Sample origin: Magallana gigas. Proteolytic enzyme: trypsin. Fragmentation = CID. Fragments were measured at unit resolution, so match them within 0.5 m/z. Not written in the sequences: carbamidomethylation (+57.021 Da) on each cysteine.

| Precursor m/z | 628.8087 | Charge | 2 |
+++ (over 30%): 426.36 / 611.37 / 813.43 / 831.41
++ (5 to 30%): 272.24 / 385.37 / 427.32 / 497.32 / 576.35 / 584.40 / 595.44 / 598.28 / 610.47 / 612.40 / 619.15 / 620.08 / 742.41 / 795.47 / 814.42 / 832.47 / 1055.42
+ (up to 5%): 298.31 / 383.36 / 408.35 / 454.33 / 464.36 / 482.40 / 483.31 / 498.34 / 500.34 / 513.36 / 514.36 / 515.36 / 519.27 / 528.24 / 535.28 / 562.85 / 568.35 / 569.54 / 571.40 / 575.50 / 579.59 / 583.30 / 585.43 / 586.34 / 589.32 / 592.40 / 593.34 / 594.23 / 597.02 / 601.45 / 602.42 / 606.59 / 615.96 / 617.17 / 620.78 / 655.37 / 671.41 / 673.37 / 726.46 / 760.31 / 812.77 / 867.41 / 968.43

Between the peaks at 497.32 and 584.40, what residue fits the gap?
They sit 87.08 apart, and that matches serine (S) (residue mass 87.03).

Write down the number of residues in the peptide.
14 residues long.

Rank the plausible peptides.
ATAEAAASSAPPGR, 0.90

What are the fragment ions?
y4 426.36; y4 isotope 427.32; y5 497.32; y5 isotope 498.34; b7-18 568.35; y6 584.40; y6 isotope 585.43; b7 586.34; precursor-18^2 620.08; b8-18 655.37; y7 671.41; b8 673.37; y8 742.41; b9 760.31; y9-18 795.47; y9 813.43; y9 isotope 814.42; b10 831.41; b10 isotope 832.47; y10-17 867.41

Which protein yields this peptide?
ATP synthase subunit beta (A0A8W8M9U1), residues 47 to 60; number of other genes with the same peptide: 2.

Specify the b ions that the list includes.
b7, b8, b9 and b10.

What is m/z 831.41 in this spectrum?
m/z 831.41 is b10: the first 10 residues (ATAEAAASSA), charge 1+.

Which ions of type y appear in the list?
y4, y5, y6, y7, y8 and y9.